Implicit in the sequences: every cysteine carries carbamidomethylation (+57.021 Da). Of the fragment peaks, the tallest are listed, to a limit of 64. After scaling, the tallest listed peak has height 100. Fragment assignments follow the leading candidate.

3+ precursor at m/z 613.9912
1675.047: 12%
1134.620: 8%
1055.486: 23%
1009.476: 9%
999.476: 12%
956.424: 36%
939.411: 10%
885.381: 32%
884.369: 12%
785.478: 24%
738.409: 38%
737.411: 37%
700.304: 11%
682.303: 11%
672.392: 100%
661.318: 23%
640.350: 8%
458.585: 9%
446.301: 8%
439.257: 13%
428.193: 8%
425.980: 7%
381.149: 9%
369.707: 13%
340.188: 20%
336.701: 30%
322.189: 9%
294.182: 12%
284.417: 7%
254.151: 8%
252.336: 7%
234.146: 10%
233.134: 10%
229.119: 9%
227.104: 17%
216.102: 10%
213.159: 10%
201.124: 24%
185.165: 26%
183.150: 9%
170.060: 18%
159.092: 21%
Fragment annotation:
185.165 VI-CO internal
213.159 VI internal
227.104 PE internal
234.146 y2
336.701 y6++
340.188 IPE internal
439.257 VIPE internal
446.301 y4
672.392 y6
682.303 b6-H2O
700.304 b6
785.478 y7
885.381 b8
939.411 b9-NH3
956.424 b9
1055.486 b10
Peptide: NDFHSVQGAVIPEIVSK
Estimated confidence: high, 90%
Modifications: none
Calculated mass: 1838.9527 Da
Matched intensity: 52%
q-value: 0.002
Source protein: Vitellogenin (RvY_01318-1, A0A1D1UN12)
Organism: Ramazzottius varieornatus
Observed mass: 1838.952 Da
Order not shown by the fragments: N1-V6, Q7-G8, P12-E13, I14-V15, S16-K17

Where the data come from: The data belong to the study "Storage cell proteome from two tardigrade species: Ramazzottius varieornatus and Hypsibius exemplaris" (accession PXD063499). Organisms in this study: Ramazzottius varieornatus and Hypsibius exemplaris. The sample: material: storage cells; treatment: starved 48 h. The digestion used trypsin. For these measurements the instrument was Orbitrap Exploris 480 and fragmentation was done by HCD.